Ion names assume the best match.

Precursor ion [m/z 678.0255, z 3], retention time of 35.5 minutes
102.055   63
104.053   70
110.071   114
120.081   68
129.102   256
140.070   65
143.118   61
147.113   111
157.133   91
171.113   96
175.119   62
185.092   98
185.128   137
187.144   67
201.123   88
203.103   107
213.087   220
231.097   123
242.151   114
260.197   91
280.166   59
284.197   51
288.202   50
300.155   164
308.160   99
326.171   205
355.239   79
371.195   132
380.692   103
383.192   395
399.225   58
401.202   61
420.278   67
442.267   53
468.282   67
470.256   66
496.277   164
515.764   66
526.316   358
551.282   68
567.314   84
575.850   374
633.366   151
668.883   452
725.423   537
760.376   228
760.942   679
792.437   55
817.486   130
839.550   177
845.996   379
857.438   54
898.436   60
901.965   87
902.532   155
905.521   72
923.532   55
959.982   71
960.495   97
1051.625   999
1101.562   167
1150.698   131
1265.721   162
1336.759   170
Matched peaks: nothing assigned
Best candidate: unknown
Neutral mass: 2031.055 Da

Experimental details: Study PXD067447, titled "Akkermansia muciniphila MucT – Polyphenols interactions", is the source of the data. Taxon: Akkermansia muciniphila ATCC BAA-835. Protease used: trypsin. How were the spectra acquired? On Orbitrap Exploris 480, using HCD.